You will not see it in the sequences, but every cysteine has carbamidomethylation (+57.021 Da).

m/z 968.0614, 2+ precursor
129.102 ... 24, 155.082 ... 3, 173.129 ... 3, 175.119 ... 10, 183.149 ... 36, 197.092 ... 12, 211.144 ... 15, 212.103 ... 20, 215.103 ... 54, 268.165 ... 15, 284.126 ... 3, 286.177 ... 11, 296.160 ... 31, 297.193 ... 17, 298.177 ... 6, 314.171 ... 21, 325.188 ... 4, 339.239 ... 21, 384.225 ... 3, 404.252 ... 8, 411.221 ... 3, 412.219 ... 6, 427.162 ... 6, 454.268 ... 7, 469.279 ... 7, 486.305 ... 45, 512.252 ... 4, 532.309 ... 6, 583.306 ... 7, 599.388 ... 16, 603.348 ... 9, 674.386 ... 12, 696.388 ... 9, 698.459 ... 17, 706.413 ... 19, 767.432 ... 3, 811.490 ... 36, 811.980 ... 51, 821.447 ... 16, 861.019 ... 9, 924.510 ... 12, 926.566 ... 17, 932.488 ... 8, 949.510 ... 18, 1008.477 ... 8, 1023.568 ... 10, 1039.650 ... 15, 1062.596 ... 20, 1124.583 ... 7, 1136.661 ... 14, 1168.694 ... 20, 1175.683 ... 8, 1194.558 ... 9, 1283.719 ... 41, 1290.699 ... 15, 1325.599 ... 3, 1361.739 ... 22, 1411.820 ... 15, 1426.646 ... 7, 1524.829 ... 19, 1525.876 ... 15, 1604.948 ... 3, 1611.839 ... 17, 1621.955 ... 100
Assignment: [+42.0106]-ATVPLKDELDIVIPTIR
Confidence: 99%
Competing matches: none found
Modified residues: acetylation on the N-terminus; Elemental formula: C88H151N21O27; Error: -0.3 ppm; Explained intensity: 59%; Backbone bonds with an ion: 13 of 16; From protein: UDP-arabinopyranose mutase (LOC101251942, A0A3Q7FB27); Residues: 2-18; Neutral mass: 1934.108 Da
Ion assignments: 175.119: y(1), 486.305: y(4), 599.388: y(5), 698.459: y(6), 926.566: y(8), 1039.650: y(9), 1168.694: y(10), 1283.719: y(11), 1411.820: y(12), 706.413: y(12)^2, 1621.955: y(14), 811.490: y(14)^2, 861.019: y(15)^2, 215.103: b(2), 314.171: b(3), 411.221: b(4), 767.432: b(7), 1124.583: b(10), 469.279: y(4)-NH3, 197.092: b(2)-H2O, 296.160: b(3)-H2O, 286.177: a(3), 183.149: int PL-CO, 211.144: int PL, 298.177: int TVP, 339.239: int PLK, 454.268: int PLKD, 583.306: int PLKDE, 696.388: int PLKDEL
Probably mixed in: GGPISYADLIQFAAQSAVK/2 at m/z 968.51, with 212.103: b(3), 325.188: b(4), 404.252: y(4), 412.219: b(5), 532.309: y(5), 603.348: y(6), 674.386: y(7), 821.447: y(8), 949.510: y(9), 1062.596: y(10), 1175.683: y(11), 1290.699: y(12), 1361.739: y(13), 1611.839: y(15)

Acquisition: Organism of origin: Solanum lycopersicum. Sample conditions: strain: Micro-Tom; material: stamens from 10 mm floral buds. Digestion protease: trypsin. The mass spectrometer was Q Exactive.